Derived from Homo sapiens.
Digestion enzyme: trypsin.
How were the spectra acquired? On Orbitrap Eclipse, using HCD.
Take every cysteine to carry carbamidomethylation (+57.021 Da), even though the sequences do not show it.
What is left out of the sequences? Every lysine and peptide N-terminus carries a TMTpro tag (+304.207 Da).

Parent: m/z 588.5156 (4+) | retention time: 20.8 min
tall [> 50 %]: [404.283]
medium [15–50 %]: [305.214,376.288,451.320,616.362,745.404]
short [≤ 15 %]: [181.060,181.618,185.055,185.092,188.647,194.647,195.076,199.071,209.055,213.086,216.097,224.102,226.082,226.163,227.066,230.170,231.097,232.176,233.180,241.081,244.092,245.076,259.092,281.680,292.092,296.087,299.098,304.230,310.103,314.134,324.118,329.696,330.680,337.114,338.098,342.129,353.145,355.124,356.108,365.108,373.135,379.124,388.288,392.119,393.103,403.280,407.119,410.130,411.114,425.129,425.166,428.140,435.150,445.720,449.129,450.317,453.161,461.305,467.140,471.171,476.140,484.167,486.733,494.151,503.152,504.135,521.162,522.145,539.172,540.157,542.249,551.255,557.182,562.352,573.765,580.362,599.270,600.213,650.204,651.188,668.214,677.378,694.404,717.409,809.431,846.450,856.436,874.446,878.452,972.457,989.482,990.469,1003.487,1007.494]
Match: VPDEEENEES[Phospho]DNEK
Estimated confidence: 99%
Modifications: phosphorylation on S10; Formula: C81[13C]14H150N19[15N]4O43P; Calculated mass: 2350.0347 Da; Mass error: -0.6 ppm; Cleavages seen: 9 of 13; Protein match: DNA topoisomerase 2-alpha (TOP2A, P11388); Residues: 1097-1110; Species: Homo sapiens
Labelled peaks: 451.32 -> y1, 226.16 -> y1²⁺, 580.36 -> y2, 694.40 -> y3, 809.43 -> y4, 404.28 -> b1, 616.36 -> b3, 745.40 -> b4, 874.45 -> b5, 1003.49 -> b6, 562.35 -> y2-H2O, 281.68 -> y2-H2O²⁺, 677.38 -> y3-NH3, 878.45 -> y5-H3PO4, 1007.49 -> y6-H3PO4, 856.44 -> b5-H2O, 376.29 -> a1, 717.41 -> a4, 846.45 -> a5, 185.09 -> internal PD-CO, 213.09 -> internal PD, 216.10 -> internal EN-CO, 226.08 -> internal EN-H2O, 227.07 -> internal DE-H2O, 231.10 -> internal EE-CO, 241.08 -> internal EE-H2O, 244.09 -> internal EN, 245.08 -> internal DE, 259.09 -> internal EE, 324.12 -> internal PDE-H2O, 342.13 -> internal PDE, 355.12 -> internal EEN-H2O, 373.14 -> internal EEN, 471.17 -> internal PDEE, 600.21 -> internal PDEEE, 305.21 -> cleaved tag